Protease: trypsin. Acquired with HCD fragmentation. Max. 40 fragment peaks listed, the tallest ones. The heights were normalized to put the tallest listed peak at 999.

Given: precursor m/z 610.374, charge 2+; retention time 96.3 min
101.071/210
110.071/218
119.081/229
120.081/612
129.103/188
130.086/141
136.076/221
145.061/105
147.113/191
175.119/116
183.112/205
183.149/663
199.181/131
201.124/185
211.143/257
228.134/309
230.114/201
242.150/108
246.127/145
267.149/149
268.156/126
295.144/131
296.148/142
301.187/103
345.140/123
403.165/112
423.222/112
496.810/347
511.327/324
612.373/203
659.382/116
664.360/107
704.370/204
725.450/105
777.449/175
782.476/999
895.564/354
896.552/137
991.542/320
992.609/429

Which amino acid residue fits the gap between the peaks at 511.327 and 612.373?
The gap equals 101.046 and corresponds to threonine (T), which has a residue mass of 101.048.

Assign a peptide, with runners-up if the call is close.
INPLGITPLGPK
Est. probability: 0.99

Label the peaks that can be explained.
147.113 y1
301.187 y3
511.327 y5
612.373 y6
725.450 y7
782.476 y8
895.564 y9
992.609 y10
496.810 y10^2
228.134 b2
129.103 y1-18
130.086 y1-17

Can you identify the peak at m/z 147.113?
The m/z 147.113 peak is y1, meaning the last residue (K), charge 1+.

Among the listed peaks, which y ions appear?
y1, y3, y5, y6, y7, y8, y9 and y10.

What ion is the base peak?
m/z: 782.476 | Ion: y8 | Description: the last 8 residues (GITPLGPK), charge 1+